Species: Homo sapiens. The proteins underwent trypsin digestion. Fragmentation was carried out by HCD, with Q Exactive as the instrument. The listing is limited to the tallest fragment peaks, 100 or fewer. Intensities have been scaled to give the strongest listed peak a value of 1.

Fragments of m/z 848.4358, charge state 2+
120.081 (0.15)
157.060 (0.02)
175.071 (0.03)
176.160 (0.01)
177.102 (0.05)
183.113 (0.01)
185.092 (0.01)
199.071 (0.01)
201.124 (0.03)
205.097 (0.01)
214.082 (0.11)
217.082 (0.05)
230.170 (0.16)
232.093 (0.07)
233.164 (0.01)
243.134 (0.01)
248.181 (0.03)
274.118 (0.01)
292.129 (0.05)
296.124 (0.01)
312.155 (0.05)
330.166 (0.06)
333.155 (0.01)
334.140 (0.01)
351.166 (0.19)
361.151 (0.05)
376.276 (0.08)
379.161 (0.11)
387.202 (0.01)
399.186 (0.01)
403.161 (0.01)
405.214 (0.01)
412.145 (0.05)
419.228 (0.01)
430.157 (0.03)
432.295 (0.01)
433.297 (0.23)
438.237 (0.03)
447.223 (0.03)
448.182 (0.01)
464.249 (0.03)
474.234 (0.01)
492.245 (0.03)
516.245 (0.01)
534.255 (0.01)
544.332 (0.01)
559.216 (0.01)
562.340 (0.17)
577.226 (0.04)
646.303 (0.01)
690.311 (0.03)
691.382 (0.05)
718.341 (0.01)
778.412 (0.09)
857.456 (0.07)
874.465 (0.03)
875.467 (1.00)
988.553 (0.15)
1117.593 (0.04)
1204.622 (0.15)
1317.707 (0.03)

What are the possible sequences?
SSGFISELPSEEGK[TMT6plex] (0.99)

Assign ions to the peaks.
F immonium 120.081
b2-H2O 157.060
b2 175.071
internal GF-CO 177.102
internal IS-H2O 183.113
internal PS 185.092
internal SE-H2O 199.071
internal IS 201.124
internal GF 205.097
b3-H2O 214.082
internal SE 217.082
whole tag 230.170
b3 232.093
internal EL 243.134
internal SGF-H2O 274.118
internal SGF 292.129
internal ISE-H2O 312.155
internal ISE 330.166
a4 351.166
b4-H2O 361.151
y1 376.276
b4 379.161
internal SGFI 405.214
y2 433.297
a5 464.249
b5-H2O 474.234
b5 492.245
y3-H2O 544.332
y3 562.340
b7-H2O 690.311
y4 691.382
y5 778.412
y6-H2O 857.456
y6 875.467
y7 988.553
y8 1117.593
y9 1204.622
y10 1317.707